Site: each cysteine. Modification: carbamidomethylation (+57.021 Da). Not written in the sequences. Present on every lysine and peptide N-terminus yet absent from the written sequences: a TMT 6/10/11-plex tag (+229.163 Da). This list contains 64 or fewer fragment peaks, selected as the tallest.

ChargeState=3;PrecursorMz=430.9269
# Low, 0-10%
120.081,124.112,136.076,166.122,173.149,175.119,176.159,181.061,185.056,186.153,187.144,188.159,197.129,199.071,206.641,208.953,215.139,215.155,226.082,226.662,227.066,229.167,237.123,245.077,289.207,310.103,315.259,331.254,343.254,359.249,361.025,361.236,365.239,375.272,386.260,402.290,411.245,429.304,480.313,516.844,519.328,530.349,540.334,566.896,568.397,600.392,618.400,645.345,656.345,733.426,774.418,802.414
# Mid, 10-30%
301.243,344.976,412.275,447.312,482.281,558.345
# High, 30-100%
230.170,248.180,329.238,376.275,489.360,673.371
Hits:
- VTQDELK (highly likely, 95%)
Formula: C51[13C]8H101N11[15N]2O18
Precursor error: -0.6 ppm
Cleavages seen: 5 of 6
Organism: Homo sapiens
Neutral mass: 1289.759 Da
Residues the ladder does not order: T2-Q3
Fragment annotation:
int(DE-H2O) 227.066
intact tag 230.170
int(DE) 245.077
a1 301.243
b1 329.238
y1-NH3 359.249
y1 376.275
a2 402.290
b2-H2O 412.275
y2 489.360
a3 530.349
b3-H2O 540.334
b3 558.345
y3-H2O 600.392
y3 618.400
b4-NH3 656.345
b4 673.371
y4 733.426
a5 774.418
b5 802.414

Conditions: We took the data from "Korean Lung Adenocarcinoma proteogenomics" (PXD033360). The sample is from Homo sapiens. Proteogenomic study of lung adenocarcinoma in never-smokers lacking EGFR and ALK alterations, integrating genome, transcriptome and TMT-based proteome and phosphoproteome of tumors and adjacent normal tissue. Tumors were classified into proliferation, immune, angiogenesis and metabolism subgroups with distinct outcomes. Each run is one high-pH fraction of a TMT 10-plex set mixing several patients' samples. Experimental condition: material: lung tissue; clinical group: never-smoker lung adenocarcinoma without EGFR or ALK alteration; extract: tryptic peptides, high-pH reversed-phase fraction, global proteome; fraction: 8. Peptides were generated by digestion with trypsin. Which instrument and fragmentation? Q Exactive and HCD.